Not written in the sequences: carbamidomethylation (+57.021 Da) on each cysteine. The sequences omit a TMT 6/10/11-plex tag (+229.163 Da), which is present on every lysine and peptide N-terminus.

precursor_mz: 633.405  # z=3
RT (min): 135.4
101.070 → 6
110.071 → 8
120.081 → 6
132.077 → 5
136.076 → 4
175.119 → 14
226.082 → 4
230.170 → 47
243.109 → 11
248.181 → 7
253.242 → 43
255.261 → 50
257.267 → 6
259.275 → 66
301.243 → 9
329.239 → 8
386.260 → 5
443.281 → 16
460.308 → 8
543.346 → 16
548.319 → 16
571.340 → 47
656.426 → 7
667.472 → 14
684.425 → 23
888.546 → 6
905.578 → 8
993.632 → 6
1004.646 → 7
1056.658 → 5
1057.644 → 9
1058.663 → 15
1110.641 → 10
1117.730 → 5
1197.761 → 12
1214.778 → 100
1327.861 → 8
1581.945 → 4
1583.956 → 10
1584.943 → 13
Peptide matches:
1. VNQIPLVKPYLR: 99%
Modified residues: only the fixed ones | Formula: C84[13C]8H154N20[15N]2O20 | Monoisotopic mass: 1897.1919 Da | Backbone bonds with an ion: 9 of 11 | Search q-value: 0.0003 | Neutral mass: 1897.193 Da | Stretches of unproven order: P9-L11
Ion assignments: 101.070 is Q immonium, 136.076 is Y immonium, 175.119 is y1, 230.170 is tag ion, 243.109 is int NQ, 301.243 is a1, 329.239 is b1, 443.281 is b2, 543.346 is a3, 548.319 is y4, 571.340 is b3, 656.426 is a4, 667.472 is int PLVK, 684.425 is b4, 888.546 is y5-NH3, 905.578 is y5, 993.632 is b7, 1004.646 is y6, 1117.730 is y7, 1197.761 is y8-NH3, 1214.778 is y8, 1327.861 is y9

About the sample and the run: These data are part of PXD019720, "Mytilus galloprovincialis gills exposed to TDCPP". organism=Mytilus galloprovincialis. Recorded for this sample: run type: fraction series; material: gills; mixed conditions: control, solvent control (acetone) and TDCPP 10 µg/L at 7 and 28 days; extract: high pH reversed-phase peptide fraction; fraction: fraction 8. Enzymatic digestion was performed using trypsin. Spectra from LTQ Orbitrap Elite.